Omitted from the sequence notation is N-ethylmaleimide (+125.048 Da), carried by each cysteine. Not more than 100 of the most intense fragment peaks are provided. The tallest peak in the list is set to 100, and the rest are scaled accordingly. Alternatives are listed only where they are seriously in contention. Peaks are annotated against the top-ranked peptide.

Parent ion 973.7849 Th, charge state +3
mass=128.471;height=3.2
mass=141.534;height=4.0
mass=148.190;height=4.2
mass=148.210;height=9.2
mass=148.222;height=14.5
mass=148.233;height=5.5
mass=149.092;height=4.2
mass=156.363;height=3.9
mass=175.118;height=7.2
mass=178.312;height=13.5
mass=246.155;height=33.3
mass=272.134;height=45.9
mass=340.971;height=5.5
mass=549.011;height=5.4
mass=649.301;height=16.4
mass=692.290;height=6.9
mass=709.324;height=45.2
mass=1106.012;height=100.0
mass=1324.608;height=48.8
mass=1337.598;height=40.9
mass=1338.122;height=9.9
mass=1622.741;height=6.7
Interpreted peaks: 175.118 (y1) | 246.155 (y2) | 1622.741 (y16) | 1106.012 (y21^2+) | 1324.608 (y26^2+) | 272.134 (b2) | 709.324 (b7) | 649.301 (b12^2+) | 1337.598 (b26^2+)
Putative IDs:
  RN(deam)GAPPDPYGRDPYAAGPPGGYAPYDAR - possible, 60%
  something else - possible, 40%

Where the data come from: Species listed for the study: Yarrowia lipolytica and Rhodotorula toruloides. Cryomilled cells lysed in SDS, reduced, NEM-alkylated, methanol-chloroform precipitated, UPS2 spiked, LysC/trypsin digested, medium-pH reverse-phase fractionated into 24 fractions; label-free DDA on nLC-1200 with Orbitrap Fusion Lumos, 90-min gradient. Sample conditions: strain: IFO0880; material: cells; method: label-free data-dependent acquisition, Orbitrap Fusion Lumos. For digestion, trypsin was used. Dissociation method: HCD.